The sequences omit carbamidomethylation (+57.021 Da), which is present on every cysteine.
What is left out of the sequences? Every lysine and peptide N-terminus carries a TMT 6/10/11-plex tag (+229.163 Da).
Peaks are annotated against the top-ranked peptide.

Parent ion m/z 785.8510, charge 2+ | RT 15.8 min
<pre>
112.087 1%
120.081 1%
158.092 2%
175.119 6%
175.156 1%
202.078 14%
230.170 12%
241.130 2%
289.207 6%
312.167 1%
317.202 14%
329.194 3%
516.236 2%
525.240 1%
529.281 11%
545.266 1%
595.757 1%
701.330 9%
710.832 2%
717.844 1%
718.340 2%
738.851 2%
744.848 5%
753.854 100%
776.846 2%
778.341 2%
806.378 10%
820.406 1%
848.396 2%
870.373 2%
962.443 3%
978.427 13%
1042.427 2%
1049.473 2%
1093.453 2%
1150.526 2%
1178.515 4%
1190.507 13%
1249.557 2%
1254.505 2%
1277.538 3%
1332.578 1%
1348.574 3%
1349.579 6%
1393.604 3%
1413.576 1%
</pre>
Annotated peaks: p-CH4SO^2 = 753.854; b1 = 317.202; y11-CH4SO = 1190.507; y9-CH4SO = 978.427; tag ion = 230.170; b3 = 529.281; y7-CH4SO = 806.378; b5 = 701.330; y1 = 175.119; a1 = 289.207; b9 = 1178.515; y3-CH4SO = 329.194; b7 = 962.443; b10 = 1249.557; b8 = 1049.473; a9 = 1150.526; y1-NH3 = 158.092; b6 = 848.396; y10-CH4SO = 1093.453; y9 = 1042.427; y11 = 1254.505; p-H2O^2 = 776.846; y7 = 870.373; a6 = 820.406; imm(F) = 120.081; y5-CH4SO = 545.266; imm(R-NH3) = 112.087
Assignment: SPN(+0.98)GDFNSEAM(+15.99)R
How sure: 98%
Could also be: nothing close
Molecular formula: C61[13C]4H100N17[15N]O25S; Calculated mass: 1569.6932 Da; Share of listed intensity explained: 81%; Source protein: TonB family protein (EU348_01930, A0A411DI79); Observed mass: 1569.687 Da

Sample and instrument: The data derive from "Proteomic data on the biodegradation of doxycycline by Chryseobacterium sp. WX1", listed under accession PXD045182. The sample derives from Chryseobacterium sp. P567. Sample conditions: strain: WX1; material: cells; time: 24 h; medium: doxycycline degradation medium. Peptides were generated by digestion with trypsin. Run on Orbitrap Exploris 480, fragmented with HCD.